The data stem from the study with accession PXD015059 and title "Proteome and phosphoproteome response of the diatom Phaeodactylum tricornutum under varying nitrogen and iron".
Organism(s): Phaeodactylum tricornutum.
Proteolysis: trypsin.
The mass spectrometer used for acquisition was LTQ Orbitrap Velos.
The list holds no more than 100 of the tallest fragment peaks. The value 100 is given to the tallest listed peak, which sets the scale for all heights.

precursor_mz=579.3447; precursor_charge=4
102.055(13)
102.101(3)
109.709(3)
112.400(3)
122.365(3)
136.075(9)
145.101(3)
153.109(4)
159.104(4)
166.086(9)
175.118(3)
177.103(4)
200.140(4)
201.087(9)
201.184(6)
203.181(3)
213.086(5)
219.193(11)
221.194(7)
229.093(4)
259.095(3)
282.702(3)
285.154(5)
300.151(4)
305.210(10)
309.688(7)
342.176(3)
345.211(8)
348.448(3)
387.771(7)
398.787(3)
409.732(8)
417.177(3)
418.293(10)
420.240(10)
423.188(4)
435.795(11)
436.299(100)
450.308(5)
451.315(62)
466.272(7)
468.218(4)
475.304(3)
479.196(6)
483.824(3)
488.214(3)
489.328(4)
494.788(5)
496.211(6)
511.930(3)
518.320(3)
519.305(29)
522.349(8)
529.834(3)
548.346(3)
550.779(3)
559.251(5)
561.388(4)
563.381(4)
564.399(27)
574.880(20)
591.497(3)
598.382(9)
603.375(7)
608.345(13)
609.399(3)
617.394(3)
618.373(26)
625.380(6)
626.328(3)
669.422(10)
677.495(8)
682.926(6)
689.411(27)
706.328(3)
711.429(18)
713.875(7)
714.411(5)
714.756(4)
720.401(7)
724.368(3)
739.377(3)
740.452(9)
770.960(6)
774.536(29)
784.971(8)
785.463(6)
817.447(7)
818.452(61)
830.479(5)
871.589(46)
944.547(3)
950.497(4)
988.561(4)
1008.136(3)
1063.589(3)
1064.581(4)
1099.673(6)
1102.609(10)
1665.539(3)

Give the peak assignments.
m/z 451.315: y_1
m/z 564.399: y_2
m/z 282.702: y_2^2
m/z 774.536: y_4
m/z 387.771: y_4^2
m/z 871.589: y_5
m/z 436.299: y_5^2
m/z 1099.673: y_8
m/z 420.240: b_1
m/z 519.305: b_2
m/z 618.373: b_3
m/z 689.411: b_4
m/z 818.452: b_5
m/z 988.561: b_7
m/z 1102.609: b_8
m/z 201.087: int(AE)
m/z 229.093: int(GGN)
m/z 285.154: int(IGN)
m/z 342.176: int(GNLG)
m/z 102.055: immonium E
m/z 305.210: tag ion

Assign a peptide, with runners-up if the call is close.
1. [+304.2054]-DVVAEIGNLGGNPPLLK[+304.2054] [0.99]

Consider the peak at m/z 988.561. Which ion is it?
m/z 988.561 is assigned as b_7, that is, the first 7 residues (DVVAEIG), charge 1+.

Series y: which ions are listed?
y1, y2, y4, y5 and y8.

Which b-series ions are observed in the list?
b1, b2, b3, b4, b5, b7 and b8.

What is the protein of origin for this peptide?
Geranylgeranyl diphosphate synthase (PTTT1_LOCUS39565, A0A8J9X6V9), residues 286 to 302.